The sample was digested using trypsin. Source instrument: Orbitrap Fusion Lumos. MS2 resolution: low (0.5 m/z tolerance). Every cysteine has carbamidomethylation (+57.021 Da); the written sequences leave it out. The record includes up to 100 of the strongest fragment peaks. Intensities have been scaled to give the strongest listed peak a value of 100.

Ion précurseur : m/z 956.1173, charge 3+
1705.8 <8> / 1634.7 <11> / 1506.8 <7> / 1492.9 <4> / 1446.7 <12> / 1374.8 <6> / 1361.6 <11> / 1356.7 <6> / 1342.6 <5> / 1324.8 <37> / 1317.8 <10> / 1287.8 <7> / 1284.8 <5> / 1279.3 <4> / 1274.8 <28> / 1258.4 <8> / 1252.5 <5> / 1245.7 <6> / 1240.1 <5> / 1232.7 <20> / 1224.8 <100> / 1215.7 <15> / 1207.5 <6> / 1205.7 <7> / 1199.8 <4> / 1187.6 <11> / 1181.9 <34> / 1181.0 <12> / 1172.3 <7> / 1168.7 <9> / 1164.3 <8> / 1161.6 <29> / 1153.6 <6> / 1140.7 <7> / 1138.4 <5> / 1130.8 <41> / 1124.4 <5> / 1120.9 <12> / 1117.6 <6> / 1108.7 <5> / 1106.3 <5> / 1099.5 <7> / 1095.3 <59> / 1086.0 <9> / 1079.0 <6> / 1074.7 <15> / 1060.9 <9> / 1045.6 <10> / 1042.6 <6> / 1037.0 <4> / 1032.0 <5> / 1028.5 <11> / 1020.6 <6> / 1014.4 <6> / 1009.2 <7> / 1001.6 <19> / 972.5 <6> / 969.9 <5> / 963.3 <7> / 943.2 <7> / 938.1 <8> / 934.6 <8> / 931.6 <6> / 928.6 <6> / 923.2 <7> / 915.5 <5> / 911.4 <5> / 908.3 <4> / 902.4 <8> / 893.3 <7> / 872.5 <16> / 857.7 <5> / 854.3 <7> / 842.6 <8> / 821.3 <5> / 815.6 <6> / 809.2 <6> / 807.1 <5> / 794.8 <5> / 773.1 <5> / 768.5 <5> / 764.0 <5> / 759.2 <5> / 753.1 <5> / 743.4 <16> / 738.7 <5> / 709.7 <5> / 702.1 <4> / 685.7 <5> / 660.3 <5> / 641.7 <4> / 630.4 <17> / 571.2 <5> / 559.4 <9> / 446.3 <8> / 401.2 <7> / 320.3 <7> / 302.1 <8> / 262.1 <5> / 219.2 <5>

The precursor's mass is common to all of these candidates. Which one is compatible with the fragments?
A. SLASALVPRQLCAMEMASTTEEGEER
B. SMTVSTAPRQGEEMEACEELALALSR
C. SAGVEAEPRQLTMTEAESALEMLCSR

Candidate B: SMTVSTAPRQGEEMEACEELALALSR. Ion types: b and y; matched: 5 for A, 24 for B and 6 for C.

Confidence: very high
Assigned peaks:
1224.8  y22^2
1095.3  y19^2
1130.8  y20^2
1324.8  y24^2
1161.6  y10
1232.7  y11
1001.6  y9
630.4  y6
743.4  y7
872.5  y8
1215.7  y22-18^2 or y11-17
1181.0  y21^2
1361.6  y12
1634.7  b15
559.4  y5
1086.0  y19-18^2
1705.8  b16
302.1  b3-18
446.3  y4
401.2  b4-18
1042.6  b10-17
931.6  b9
1245.7  b12
262.1  y2
219.2  b2
660.3  b7-18